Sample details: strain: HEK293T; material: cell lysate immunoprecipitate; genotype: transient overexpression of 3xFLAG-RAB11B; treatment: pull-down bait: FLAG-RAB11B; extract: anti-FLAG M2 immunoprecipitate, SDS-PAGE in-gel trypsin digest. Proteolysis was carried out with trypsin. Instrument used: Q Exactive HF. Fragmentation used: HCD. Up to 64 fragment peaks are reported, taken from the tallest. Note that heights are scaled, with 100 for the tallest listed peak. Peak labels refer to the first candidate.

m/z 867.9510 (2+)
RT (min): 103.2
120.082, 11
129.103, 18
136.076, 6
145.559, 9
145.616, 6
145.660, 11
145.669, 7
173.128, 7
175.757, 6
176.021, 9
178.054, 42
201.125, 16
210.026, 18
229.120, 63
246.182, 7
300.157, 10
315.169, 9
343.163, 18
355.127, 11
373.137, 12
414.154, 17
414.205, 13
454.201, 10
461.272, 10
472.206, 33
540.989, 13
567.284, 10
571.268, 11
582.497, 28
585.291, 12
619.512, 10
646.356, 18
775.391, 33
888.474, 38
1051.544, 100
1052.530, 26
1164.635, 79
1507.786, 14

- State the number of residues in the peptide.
  17 residues.

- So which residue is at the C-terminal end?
  The residue is lysine (K).

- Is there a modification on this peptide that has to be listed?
  No modifications to list.

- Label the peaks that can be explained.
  {"246.182": "y(2)", "461.272": "y(5)", "646.356": "y(7)", "775.391": "y(8)", "888.474": "y(9)", "1051.544": "y(10)", "1164.635": "y(11)", "229.120": "b(2)", "300.157": "b(3)", "472.206": "b(5)", "571.268": "b(6)", "129.103": "y(1)-H2O", "454.201": "b(5)-H2O", "201.125": "a(2)", "315.169": "SGAV internal", "343.163": "AGDV internal", "373.137": "EAGD internal", "136.076": "immonium Y"}

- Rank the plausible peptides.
  VEAGDVIYIEANSGAVK - 99%

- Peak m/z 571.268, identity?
  m/z 571.268 is b(6): the first 6 residues (VEAGDV), charge 1+.

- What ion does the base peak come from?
  The identity of the m/z 1051.544 peak is y(10): the last 10 residues (YIEANSGAVK), charge 1+.

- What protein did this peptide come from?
  RuvB-like 1 (RUVBL1, Q9Y265), residues 185 to 201.

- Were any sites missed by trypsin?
  Zero missed sites.